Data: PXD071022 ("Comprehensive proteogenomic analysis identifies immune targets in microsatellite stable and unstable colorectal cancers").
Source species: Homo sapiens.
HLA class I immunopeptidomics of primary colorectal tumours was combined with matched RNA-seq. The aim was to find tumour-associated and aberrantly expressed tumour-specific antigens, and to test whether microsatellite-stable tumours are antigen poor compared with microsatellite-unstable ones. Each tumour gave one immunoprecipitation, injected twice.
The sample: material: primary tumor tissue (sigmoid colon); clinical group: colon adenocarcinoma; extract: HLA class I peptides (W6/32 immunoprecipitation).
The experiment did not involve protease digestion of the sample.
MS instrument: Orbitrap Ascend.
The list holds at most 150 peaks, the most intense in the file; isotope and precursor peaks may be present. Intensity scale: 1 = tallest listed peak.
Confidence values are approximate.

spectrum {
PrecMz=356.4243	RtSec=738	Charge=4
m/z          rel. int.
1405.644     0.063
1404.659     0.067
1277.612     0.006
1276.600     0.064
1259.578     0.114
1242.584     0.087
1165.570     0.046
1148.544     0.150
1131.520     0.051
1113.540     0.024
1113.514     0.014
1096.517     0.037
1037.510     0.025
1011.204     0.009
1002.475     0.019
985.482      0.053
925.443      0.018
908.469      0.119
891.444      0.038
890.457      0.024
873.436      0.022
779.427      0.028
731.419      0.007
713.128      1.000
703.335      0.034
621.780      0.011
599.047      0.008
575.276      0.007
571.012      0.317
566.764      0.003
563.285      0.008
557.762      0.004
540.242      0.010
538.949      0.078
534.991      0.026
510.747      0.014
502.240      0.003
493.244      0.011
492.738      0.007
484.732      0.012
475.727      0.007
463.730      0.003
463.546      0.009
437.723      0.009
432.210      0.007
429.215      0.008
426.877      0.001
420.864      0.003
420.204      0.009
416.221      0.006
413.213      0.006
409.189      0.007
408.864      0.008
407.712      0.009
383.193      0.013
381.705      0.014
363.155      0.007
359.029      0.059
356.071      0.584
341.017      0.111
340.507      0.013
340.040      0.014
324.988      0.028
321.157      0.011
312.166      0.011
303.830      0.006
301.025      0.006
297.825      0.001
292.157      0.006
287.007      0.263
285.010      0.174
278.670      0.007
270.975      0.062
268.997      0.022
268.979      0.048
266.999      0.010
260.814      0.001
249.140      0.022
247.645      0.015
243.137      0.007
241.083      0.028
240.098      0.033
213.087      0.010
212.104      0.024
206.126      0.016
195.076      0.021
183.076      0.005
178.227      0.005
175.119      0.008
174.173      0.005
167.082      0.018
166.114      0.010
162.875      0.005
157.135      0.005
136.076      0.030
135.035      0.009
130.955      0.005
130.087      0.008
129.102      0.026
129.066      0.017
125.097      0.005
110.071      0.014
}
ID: QEQEERERRY [near certain]
PTMs: none; Elemental formula: C57H91N21O22; Calculated mass: 1421.6648 Da; Cleavages seen: 7 of 9; Neutral mass: 1421.668 Da
Fragment ions:
m/z 1148.544: y8-NH3
m/z 908.469: y6
m/z 1276.600: y9-H2O
m/z 1165.570: y8
m/z 891.444: y6-NH3
m/z 240.098: b2-H2O
m/z 136.076: Y immonium
m/z 779.427: y5
m/z 241.083: b2-NH3
m/z 1037.510: y7
m/z 890.457: y6-H2O
m/z 247.645: y3²⁺
m/z 510.747: y7-NH3²⁺
m/z 381.705: y5-NH3²⁺
m/z 312.166: y4²⁺
m/z 321.157: y2-NH3
m/z 432.210: y9³⁺
m/z 1277.612: y9-H2O+i